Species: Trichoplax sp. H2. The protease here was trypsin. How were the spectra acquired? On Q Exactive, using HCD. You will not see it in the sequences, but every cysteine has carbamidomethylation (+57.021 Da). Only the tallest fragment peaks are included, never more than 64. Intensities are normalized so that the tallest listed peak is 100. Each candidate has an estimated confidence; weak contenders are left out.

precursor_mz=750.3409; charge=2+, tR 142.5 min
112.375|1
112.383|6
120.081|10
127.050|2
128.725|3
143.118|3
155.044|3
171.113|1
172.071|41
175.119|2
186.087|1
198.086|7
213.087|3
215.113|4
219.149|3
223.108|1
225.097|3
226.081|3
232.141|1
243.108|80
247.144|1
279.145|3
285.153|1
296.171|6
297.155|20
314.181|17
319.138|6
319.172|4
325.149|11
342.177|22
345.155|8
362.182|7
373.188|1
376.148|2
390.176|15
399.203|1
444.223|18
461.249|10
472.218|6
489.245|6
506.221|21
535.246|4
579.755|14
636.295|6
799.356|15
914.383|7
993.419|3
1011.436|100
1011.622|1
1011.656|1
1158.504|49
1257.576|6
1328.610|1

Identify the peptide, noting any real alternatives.
1. GNAVFPDYTSESGR - very high

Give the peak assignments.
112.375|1 n/a
112.383|6 n/a
120.081|10 immonium F
127.050|2 n/a
128.725|3 n/a
143.118|3 int AV-CO
155.044|3 b2-NH3
171.113|1 int AV
172.071|41 b2
175.119|2 y1
186.087|1 int NA
198.086|7 n/a
213.087|3 int PD
215.113|4 a3
219.149|3 int VF-CO
223.108|1 n/a
225.097|3 b3-H2O
226.081|3 b3-NH3
232.141|1 y2
243.108|80 b3
247.144|1 int VF
279.145|3 n/a
285.153|1 int NAV
296.171|6 n/a
297.155|20 n/a
314.181|17 a4
319.138|6 n/a
319.172|4 y3
325.149|11 b4-NH3
342.177|22 b4
345.155|8 n/a
362.182|7 n/a
373.188|1 n/a
376.148|2 int PDY
390.176|15 n/a
399.203|1 n/a
444.223|18 n/a
461.249|10 a5
472.218|6 b5-NH3
489.245|6 b5
506.221|21 y9²⁺
535.246|4 y5
579.755|14 y10²⁺
636.295|6 y6
799.356|15 y7
914.383|7 y8
993.419|3 y9-H2O
1011.436|100 y9
1011.622|1 n/a
1011.656|1 n/a
1158.504|49 y10
1257.576|6 y11
1328.610|1 y12